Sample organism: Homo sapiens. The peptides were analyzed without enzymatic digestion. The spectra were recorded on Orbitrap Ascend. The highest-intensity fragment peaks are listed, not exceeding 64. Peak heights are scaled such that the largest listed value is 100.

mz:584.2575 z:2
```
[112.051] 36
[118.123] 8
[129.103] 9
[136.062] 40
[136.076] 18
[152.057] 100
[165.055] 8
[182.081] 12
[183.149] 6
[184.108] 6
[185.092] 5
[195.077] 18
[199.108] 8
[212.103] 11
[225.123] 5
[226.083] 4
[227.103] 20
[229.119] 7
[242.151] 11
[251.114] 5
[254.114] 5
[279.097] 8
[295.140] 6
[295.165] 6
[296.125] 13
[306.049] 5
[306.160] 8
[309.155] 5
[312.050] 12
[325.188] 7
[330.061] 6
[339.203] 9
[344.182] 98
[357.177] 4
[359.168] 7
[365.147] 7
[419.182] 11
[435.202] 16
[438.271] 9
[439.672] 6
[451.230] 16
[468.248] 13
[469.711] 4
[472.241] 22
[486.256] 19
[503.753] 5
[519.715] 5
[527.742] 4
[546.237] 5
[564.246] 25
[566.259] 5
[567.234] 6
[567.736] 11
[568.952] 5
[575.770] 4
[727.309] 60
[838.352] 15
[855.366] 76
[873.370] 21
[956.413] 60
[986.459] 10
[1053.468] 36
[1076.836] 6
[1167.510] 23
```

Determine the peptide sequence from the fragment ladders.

Taking the precursor at m/z 584.2575 with its charge of 2+, we get a neutral mass of 1166.500 Da.

y ions read from the C-terminal end; the starting point is water plus a proton (19.018):
y2 306.160: +287.142 = a gap, perhaps M + R, or T + W
y3 435.202: +129.042 = E
y4 564.246: +129.044 = E
y5 727.309: +163.063 = Y
y6 855.366: +128.057 = Q
y7 956.413: +101.047 = T
y8 1053.468: +97.055 = P
The gap from the last y ion to the whole peptide (MH+) is 114.04, which corresponds to N

Sequence with mass gaps: NPTQYEE<287.142>.

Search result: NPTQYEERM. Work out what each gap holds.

- RM: calculated 287.142, observed 287.142
The whole peptide comes to 1166.503 Da, against 1166.500 measured.

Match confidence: very high, 99%
Ion assignments:
imm(Y) 136.076
a2 184.108
b2-NH3 195.077
b2 212.103
b3-H2O 295.140
b3-NH3 296.125
y2 306.160
y6-H2O++ 419.182
y3 435.202
y7-H2O++ 469.711
y4-H2O 546.237
y4 564.246
y5 727.309
y6 855.366
y7 956.413
y8 1053.468
precursor 1167.510